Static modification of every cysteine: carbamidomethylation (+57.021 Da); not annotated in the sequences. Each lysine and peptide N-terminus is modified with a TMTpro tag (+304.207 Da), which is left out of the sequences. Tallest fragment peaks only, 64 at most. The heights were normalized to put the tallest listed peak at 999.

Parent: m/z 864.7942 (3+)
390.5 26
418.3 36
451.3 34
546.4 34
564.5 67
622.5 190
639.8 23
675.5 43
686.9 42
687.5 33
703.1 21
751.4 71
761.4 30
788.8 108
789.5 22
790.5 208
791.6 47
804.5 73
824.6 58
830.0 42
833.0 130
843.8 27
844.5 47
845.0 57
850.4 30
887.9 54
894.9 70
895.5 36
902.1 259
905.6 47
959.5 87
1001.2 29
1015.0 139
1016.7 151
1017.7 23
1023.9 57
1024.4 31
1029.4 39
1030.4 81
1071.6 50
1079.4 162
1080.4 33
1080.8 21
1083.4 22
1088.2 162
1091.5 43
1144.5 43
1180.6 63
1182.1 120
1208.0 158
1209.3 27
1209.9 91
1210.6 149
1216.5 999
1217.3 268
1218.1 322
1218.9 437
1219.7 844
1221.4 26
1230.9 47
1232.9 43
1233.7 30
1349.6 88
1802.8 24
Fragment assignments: 451.3 y1 | 564.5 y2 | 790.5 y4 | 1016.7 y6 | 622.5 y8(2+) | 686.9 y9(2+) | 751.4 y10(2+) | 844.5 y12(2+) | 894.9 y13(2+) | 959.5 y14(2+) | 1024.4 y15(2+) | 1088.2 y16(2+) | 418.3 b1 | 804.5 b4 | 905.6 b5 | 1091.5 b7 | 1349.6 b9 | 788.8 b11(2+) | 1802.8 b13 | 902.1 b13(2+) | 1015.0 b15(2+) | 1071.6 b16(2+) | 1079.4 y16-18(2+) | 390.5 a1 | 791.6 y4+i | 1017.7 y6+i
Interpretation: LQEETGEEEARPEPELK (prob. 0.99)
Elemental formula: C99[13C]14H184N24[15N]4O40
Monoisotopic mass: 2591.3576 Da
Precursor error: +1.2 ppm
Matched intensity: 33%
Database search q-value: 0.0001
Protein's organism: Mus musculus
Neutral mass: 2591.361 Da
Residues the ladder does not order: G6-E7, A10-R11, P12-E13, P14-E15

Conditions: Sample species: Mus musculus. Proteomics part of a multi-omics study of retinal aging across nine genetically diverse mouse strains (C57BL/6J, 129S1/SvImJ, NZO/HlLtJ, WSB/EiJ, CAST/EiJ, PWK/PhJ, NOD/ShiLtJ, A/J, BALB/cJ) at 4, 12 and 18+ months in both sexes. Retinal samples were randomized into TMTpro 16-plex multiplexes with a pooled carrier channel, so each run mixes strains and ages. Digestion: trypsin. Fragmentation: CID; instrument: Orbitrap Eclipse. Fragment tolerance: 0.5 m/z.